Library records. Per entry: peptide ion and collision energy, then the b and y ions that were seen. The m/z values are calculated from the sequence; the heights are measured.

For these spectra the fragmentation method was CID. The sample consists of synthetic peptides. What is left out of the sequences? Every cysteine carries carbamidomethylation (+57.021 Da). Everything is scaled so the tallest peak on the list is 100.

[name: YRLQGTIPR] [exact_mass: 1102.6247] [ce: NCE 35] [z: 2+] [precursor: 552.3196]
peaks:
[175.12]=8.0 y1
[272.17]=21.0 y2
[320.17]=18.0 b2
[385.26]=8.0 y3
[416.74]=9.0 b7^2
[433.26]=6.0 b3
[470.79]=8.0 y8^2
[486.30]=6.0 y4
[543.32]=100.0 y5
[561.31]=3.0 b4
[618.34]=2.0 b5
[671.38]=31.0 y6
[719.38]=11.0 b6
[784.47]=87.0 y7
[832.47]=65.0 b7
[929.52]=12.0 b8

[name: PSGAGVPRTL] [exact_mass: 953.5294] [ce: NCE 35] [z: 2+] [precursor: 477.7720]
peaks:
[185.09]=10.0 b2
[242.11]=9.0 b3
[313.15]=21.0 b4
[361.70]=2.0 b8^2
[370.17]=5.0 b5
[389.25]=2.0 y3
[412.22]=7.0 b9^2
[429.25]=1.0 y9^2
[469.24]=100.0 b6
[486.30]=87.0 y4
[585.37]=10.0 y5
[642.39]=45.0 y6
[713.43]=8.0 y7
[722.39]=1.0 b8
[770.45]=42.0 y8
[857.48]=19.0 y9

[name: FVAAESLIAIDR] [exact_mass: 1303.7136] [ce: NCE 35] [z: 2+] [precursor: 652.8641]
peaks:
[247.14]=22.0 b2
[290.15]=29.0 y2
[318.18]=15.0 b3
[389.22]=8.0 b4
[394.24]=1.0 y7^2
[403.23]=45.0 y3
[458.76]=3.0 y8^2
[474.27]=87.0 y4
[518.26]=24.0 b5
[529.80]=11.0 y10^2
[579.33]=4.0 y11^2
[587.35]=68.0 y5
[605.29]=10.0 b6
[700.44]=37.0 y6
[718.38]=29.0 b7
[787.47]=51.0 y7
[831.46]=43.0 b8
[902.50]=28.0 b9
[916.51]=41.0 y8
[987.55]=34.0 y9
[1015.58]=24.0 b10
[1058.58]=100.0 y10
[1130.61]=5.0 b11

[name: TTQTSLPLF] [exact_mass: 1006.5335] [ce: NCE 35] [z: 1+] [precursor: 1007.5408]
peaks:
[331.16]=2.8 b3
[376.22]=14.1 y3
[432.21]=4.2 b4
[489.31]=12.7 y4
[519.24]=2.8 b5
[576.34]=2.8 y5
[632.33]=100.0 b6
[677.39]=4.2 y6
[729.38]=2.8 b7
[805.45]=7.0 y7
[842.46]=22.5 b8

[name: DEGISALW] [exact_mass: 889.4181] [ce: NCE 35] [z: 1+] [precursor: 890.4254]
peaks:
[302.10]=5.0 b3
[318.18]=2.0 y2
[415.18]=3.0 b4
[476.25]=7.0 y4
[502.21]=3.0 b5
[573.25]=26.0 b6
[646.36]=3.0 y6
[686.34]=100.0 b7

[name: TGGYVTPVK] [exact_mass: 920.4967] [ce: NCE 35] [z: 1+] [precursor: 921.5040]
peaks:
[343.23]=100.0 y3
[379.16]=7.0 b4
[444.28]=64.0 y4
[478.23]=12.0 b5
[543.35]=40.0 y5
[579.28]=18.0 b6
[676.33]=9.0 b7
[706.41]=7.0 y6
[763.43]=19.0 y7
[775.40]=23.0 b8
[820.46]=4.0 y8

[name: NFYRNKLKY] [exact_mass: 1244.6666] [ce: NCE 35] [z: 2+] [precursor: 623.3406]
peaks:
[262.12]=2.0 b2
[310.18]=16.0 y2
[423.26]=11.0 y3
[425.18]=2.0 b3
[468.76]=17.0 b7^2
[492.78]=4.0 y7^2
[532.80]=100.0 b8^2
[551.36]=2.0 y4
[566.32]=4.0 y8^2
[581.28]=2.0 b4
[695.33]=2.0 b5
[821.50]=2.0 y6
[823.42]=21.0 b6
[936.51]=39.0 b7
[984.56]=5.0 y7

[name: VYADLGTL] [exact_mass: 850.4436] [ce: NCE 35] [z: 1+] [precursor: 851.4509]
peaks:
[263.14]=2.1 b2
[290.17]=2.1 y3
[334.18]=1.1 b3
[403.26]=6.4 y4
[449.20]=8.5 b4
[518.28]=9.6 y5
[562.29]=56.4 b5
[589.32]=22.3 y6
[619.31]=46.8 b6
[720.36]=100.0 b7
[752.38]=2.1 y7

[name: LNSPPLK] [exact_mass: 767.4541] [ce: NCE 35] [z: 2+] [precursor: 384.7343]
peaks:
[147.11]=6.0 y1
[227.65]=2.0 y4^2
[228.13]=77.0 b2
[260.20]=1.0 y2
[271.17]=1.0 y5^2
[315.17]=11.0 b3
[357.25]=5.0 y3
[454.30]=19.0 y4
[509.27]=1.0 b5
[541.33]=100.0 y5
[622.36]=5.0 b6
[655.38]=18.0 y6

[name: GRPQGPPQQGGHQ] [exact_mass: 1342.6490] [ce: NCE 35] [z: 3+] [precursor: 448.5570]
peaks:
[147.08]=2.0 y1
[214.13]=14.0 b2
[248.63]=5.0 b5^2
[263.62]=2.0 y5^2
[297.16]=58.0 b6^2
[311.18]=1.0 b3
[345.69]=38.0 b7^2
[376.18]=14.0 y7^2
[398.18]=9.0 y4
[409.72]=100.0 b8^2
[424.70]=52.0 y8^2
[439.24]=20.0 b4
[473.75]=12.0 b9^2
[496.26]=45.0 b5
[502.26]=2.0 b10^2
[517.24]=1.0 y10^2
[526.24]=64.0 y5
[565.77]=47.0 y11^2
[593.32]=8.0 b6
[599.30]=18.0 b12^2
[654.30]=14.0 y6
[751.35]=67.0 y7
[818.43]=2.0 b8
[905.42]=1.0 y9

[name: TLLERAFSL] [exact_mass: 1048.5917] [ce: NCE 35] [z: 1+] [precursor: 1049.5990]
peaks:
[328.22]=3.0 b3
[457.27]=7.0 b4
[593.34]=100.0 y5
[613.37]=64.0 b5
[684.40]=14.0 b6
[722.38]=12.0 y6
[831.47]=25.0 b7
[835.47]=10.0 y7
[918.50]=65.0 b8
[948.55]=8.0 y8

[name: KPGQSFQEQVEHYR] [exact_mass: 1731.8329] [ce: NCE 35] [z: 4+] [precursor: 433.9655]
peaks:
[226.15]=5.0 b2
[235.12]=1.0 y5^3
[249.64]=2.0 b5^2
[283.18]=6.0 b3
[320.82]=1.0 y7^3
[323.17]=20.0 b6^2
[352.18]=3.0 y5^2
[363.51]=13.0 y8^3
[387.20]=12.0 b7^2
[411.24]=3.0 b4
[412.53]=8.0 y9^3
[416.21]=8.0 y6^2
[441.54]=3.0 y10^3
[451.72]=2.0 b8^2
[480.73]=38.0 y7^2
[498.27]=9.0 b5
[503.24]=6.0 y12^3
[535.59]=11.0 y13^3
[544.76]=100.0 y8^2
[565.29]=1.0 b10^2
[618.29]=6.0 y9^2
[645.34]=9.0 b6
[661.81]=6.0 y10^2